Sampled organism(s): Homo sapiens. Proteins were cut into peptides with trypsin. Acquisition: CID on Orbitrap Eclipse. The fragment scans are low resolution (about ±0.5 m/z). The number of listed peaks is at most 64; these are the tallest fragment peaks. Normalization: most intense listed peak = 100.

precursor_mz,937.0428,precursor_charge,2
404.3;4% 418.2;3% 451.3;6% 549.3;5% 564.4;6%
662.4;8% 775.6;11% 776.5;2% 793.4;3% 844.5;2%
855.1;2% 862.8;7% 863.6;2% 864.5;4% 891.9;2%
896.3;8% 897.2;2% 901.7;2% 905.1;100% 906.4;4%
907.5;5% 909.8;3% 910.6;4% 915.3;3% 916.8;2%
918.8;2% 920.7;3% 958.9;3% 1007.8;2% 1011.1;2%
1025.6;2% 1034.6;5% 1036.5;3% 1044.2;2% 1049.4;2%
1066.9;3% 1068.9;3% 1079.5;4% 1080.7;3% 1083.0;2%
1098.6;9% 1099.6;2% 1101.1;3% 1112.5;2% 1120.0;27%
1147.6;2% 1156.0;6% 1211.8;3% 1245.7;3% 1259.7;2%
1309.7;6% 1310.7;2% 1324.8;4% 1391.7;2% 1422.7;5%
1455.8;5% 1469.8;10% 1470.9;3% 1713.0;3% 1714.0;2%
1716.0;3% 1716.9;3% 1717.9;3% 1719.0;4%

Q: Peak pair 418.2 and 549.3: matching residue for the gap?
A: The gap equals 131.1 and corresponds to methionine (M), which has a residue mass of 131.0.

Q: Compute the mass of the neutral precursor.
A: Mass (neutral) 1872.071 Da, computed as (m/z − 1.00728) × 2.

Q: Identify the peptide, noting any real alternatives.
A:
1) [TMTpro]-LMLISM[Oxidation]ANDLK[TMTpro] | 99%

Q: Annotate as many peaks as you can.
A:
ion	m/z
b1	418.2
y1	451.3
b2	549.3
y2	564.4
b4	775.6
y4	793.4
b5-H2O	844.5
y5	864.5
y7	1098.6
y7 iso1	1099.6
y8	1211.8
b9	1309.7
b9 iso1	1310.7
y9	1324.8
b10	1422.7
y10	1455.8

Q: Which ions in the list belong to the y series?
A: y1, y2, y4, y5, y7, y8, y9 and y10.

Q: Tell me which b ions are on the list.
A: b1, b2, b4, b9 and b10.